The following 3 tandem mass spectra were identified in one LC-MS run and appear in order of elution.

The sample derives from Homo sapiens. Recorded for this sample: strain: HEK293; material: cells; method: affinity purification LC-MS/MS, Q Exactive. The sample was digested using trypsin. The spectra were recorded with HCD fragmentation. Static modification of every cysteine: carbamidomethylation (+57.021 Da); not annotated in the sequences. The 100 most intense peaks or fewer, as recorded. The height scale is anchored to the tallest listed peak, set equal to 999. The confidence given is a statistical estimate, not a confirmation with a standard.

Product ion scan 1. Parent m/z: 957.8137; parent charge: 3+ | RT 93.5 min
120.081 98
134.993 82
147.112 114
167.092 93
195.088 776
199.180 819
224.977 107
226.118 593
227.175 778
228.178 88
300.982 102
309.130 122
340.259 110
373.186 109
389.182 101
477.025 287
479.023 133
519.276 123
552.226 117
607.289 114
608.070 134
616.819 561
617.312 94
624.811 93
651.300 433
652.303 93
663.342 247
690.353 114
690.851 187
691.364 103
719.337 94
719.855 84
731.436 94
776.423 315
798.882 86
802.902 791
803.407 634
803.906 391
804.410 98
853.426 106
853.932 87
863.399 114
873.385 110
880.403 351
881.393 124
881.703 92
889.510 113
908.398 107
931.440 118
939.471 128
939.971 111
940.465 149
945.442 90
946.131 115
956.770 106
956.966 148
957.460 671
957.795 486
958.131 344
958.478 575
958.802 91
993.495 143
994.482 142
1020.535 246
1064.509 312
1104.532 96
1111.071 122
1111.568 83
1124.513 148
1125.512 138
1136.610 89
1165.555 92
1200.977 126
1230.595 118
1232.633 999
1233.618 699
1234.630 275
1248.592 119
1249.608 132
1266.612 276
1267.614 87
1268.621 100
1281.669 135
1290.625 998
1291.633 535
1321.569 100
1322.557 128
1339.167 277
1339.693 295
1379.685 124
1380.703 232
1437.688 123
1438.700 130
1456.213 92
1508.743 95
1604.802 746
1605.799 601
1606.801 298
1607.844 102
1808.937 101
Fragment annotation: 120.081 [Imm-F], 147.112 [y1], 167.092 [a2], 195.088 [b2], 199.180 [internal IL-CO], 226.118 [internal PQ], 227.175 [internal IL], 228.178 [internal IL isotope], 309.130 [b3], 373.186 [internal PQF], 552.226 [b5], 616.819 [y11 2+], 624.811 [b12-H2O 2+], 651.300 [b6], 652.303 [b6 isotope], 663.342 [y6], 690.353 [y12 2+], 690.851 [y12 2+ isotope], 776.423 [y7], 802.902 [y14 2+], 803.407 [y14 2+ isotope], 803.906 [y14 2+ 2nd isotope], 804.410 [y14 2+ 3rd isotope], 853.426 [y15 2+], 853.932 [y15 2+ isotope], 880.403 [b8], 889.510 [y8], 939.471 [y17 2+], 939.971 [y17 2+ isotope], 940.465 [y17 2+ 2nd isotope], 993.495 [b9], 1020.535 [y9], 1064.509 [b10], 1104.532 [b20 2+], 1165.555 [b11], 1232.633 [y11], 1248.592 [b12-H2O], 1249.608 [b12-NH3], 1266.612 [b12], 1267.614 [b12 isotope], 1268.621 [b12 2nd isotope], 1281.669 [y23 2+], 1379.685 [y12], 1604.802 [y14], 1605.799 [y14 isotope], 1606.801 [y14 2nd isotope]
Top hit: GHNGWVTQIATTPQFPDMILSASRDK isolated at M+1 90%
Modified residues: none

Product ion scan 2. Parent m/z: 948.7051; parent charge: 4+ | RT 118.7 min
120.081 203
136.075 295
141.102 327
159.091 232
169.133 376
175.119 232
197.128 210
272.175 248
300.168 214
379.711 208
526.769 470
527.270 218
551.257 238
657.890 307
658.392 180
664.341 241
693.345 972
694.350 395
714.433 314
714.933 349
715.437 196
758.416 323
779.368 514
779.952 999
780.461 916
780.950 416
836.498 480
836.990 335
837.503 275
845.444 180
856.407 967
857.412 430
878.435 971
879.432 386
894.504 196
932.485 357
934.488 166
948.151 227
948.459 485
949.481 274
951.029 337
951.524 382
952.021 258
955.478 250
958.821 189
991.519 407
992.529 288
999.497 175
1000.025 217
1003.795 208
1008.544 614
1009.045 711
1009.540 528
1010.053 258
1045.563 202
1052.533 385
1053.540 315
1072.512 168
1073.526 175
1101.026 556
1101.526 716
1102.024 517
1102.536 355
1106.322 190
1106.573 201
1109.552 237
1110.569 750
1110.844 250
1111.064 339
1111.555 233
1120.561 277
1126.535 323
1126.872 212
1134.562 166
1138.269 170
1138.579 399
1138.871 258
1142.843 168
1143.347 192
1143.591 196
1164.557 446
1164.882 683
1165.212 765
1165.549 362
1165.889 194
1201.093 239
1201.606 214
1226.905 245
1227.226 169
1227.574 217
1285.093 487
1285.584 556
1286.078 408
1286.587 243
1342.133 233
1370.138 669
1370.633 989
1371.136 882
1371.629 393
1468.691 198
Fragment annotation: 120.081 [Imm-F], 136.075 [Imm-Y], 159.091 [Imm-W], 175.119 [y1], 272.175 [a2], 300.168 [b2], 526.769 [y8 2+], 527.270 [y8 2+ isotope], 693.345 [y5], 694.350 [y5 isotope], 856.407 [y6], 857.412 [y6 isotope], 955.478 [y7], 1052.533 [y8], 1053.540 [y8 isotope], 1072.512 [y18 2+], 1101.026 [y19 2+], 1101.526 [y19 2+ isotope], 1102.024 [y19 2+ 2nd isotope], 1109.552 [y9], 1164.557 [y31 3+], 1164.882 [y31 3+ isotope], 1165.212 [y31 3+ 2nd isotope], 1165.549 [y31 3+ 3rd isotope], 1201.093 [y21 2+], 1285.093 [b23 2+], 1285.584 [b23 2+ isotope], 1286.078 [b23 2+ 2nd isotope], 1286.587 [b23 2+ 3rd isotope], 1370.138 [b25 2+], 1370.633 [b25 2+ isotope], 1371.136 [b25 2+ 2nd isotope], 1371.629 [b25 2+ 3rd isotope]
Top hit: IWDANGSRDFLDSLGFSTREEGDLGPVYGFQWR isolated at M+1 90%
Modified residues: none

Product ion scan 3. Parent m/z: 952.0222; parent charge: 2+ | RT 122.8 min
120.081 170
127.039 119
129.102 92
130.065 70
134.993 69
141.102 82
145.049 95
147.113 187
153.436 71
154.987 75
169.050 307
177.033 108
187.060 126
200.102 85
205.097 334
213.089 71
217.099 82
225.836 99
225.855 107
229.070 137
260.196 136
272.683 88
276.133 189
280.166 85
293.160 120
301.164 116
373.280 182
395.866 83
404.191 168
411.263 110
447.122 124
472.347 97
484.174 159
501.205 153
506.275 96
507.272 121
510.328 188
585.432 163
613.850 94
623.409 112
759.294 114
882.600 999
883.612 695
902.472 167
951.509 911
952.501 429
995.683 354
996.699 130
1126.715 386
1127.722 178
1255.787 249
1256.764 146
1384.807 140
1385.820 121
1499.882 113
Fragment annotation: 120.081 [Imm-F], 129.102 [y1-H2O], 147.113 [y1], 200.102 [internal AQ], 205.097 [b2], 260.196 [y2], 276.133 [b3], 373.280 [y3], 404.191 [b4], 472.347 [y4], 501.205 [b5-NH3], 510.328 [internal PSILV], 585.432 [y5], 623.409 [internal PSILVL], 759.294 [b7-NH3], 882.600 [y8], 995.683 [y9], 1126.715 [y10], 1127.722 [y10 isotope], 1384.807 [y12], 1385.820 [y12 isotope]
Top hit: FGAQNEEMLPSILVLLK isolated at M+1 90%
Modified residues: none